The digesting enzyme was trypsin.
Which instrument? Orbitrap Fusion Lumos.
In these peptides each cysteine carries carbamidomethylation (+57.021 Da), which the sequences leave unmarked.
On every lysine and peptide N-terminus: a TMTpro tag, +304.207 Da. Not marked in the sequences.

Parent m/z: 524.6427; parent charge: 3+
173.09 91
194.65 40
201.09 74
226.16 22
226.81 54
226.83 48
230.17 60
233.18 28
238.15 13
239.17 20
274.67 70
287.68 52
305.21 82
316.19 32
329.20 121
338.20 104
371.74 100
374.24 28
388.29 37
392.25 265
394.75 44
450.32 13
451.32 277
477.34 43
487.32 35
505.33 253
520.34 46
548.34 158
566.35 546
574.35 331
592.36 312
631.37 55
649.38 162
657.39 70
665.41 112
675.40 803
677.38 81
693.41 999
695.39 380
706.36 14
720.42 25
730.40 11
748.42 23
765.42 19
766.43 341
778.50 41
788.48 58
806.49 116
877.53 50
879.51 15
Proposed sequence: SISTIAES(+27.99)K
Chance of being right: 90%
Could also be: none in contention
Calculated monoisotopic mass: 1570.9063 Da | Precursor mass error: -0.0 ppm | Backbone bonds with an ion: 8 of 8 | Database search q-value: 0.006 | Order taken from the database: none
Fragment ions:
- 173.09: internal AE-CO
- 201.09: internal AE
- 226.16: y1++
- 274.67: y2-H2O++
- 305.21: tag ion
- 392.25: b1
- 451.32: y1
- 477.34: a2
- 487.32: b2-H2O
- 505.33: b2
- 548.34: y2-H2O
- 566.35: y2
- 574.35: b3-H2O
- 592.36: b3
- 665.41: a4
- 675.40: b4-H2O
- 677.38: y3-H2O
- 693.41: b4
- 695.39: y3
- 748.42: y4-H2O
- 766.43: y4
- 778.50: a5
- 788.48: b5-H2O
- 806.49: b5
- 877.53: b6
- 879.51: y5